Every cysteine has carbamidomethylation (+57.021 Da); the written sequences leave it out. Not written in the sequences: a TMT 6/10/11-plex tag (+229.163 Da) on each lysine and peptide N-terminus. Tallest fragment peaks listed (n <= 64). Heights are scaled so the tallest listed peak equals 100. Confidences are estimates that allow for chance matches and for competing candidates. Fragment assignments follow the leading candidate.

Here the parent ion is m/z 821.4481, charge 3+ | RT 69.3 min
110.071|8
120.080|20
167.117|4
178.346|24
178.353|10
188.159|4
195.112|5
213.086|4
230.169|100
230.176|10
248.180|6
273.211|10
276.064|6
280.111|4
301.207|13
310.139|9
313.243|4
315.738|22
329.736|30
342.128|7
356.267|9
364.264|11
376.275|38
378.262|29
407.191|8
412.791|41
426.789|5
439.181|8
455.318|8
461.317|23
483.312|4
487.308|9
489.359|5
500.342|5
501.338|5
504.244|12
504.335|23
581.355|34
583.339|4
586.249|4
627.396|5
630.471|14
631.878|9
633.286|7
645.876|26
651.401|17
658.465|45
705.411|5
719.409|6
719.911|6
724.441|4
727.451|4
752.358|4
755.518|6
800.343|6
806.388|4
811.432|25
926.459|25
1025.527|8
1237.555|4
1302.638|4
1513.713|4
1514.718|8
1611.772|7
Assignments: 230.169 = intact tag; 658.465 = b2; 376.275 = y1; 581.355 = b7++; 329.736 = b2++; 378.262 = b3++; 645.876 = b8++; 811.432 = y4; 926.459 = y5; 504.335 = y2; 120.080 = F immonium; 651.401 = y3; 630.471 = a2; 301.207 = b1; 504.244 = internal-PPPPD; 273.211 = a1; 310.139 = internal-PPD; 487.308 = y2-NH3; 1025.527 = y6; 407.191 = internal-PPPD; 439.181 = internal-PPDE; 455.318 = internal-KP; 633.286 = internal-PPPPDE; 342.128 = internal-PDE; 719.911 = b9++ isotope; 719.409 = b9++; 755.518 = b3; 276.064 = internal-DC; 195.112 = internal-PP; 426.789 = b4++; 213.086 = internal-PD; 586.249 = internal-PPDEF; 167.117 = internal-PP-CO; 1513.713 = y10
Ranked matches:
1. AKPPPPDEFVDCFQK (high, 99%)
PTMs: only the fixed ones
Chemical formula: C105[13C]12H179N22[15N]3O30S
Theoretical neutral mass: 2461.3284 Da
Error: -2.4 ppm
Cleavages seen: 13 of 14
Measured neutral mass: 2461.322 Da

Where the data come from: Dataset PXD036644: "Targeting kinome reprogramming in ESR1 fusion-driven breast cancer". Organisms in this study: Homo sapiens and Mus musculus. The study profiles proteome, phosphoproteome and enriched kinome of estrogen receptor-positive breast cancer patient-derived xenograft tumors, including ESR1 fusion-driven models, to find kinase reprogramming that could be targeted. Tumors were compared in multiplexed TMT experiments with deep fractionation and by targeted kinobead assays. Sample details: material: patient-derived xenograft tumor; clinical group: ER-positive breast cancer; fraction: 05. The proteins underwent trypsin digestion. Data were collected with HCD fragmentation on LTQ Orbitrap.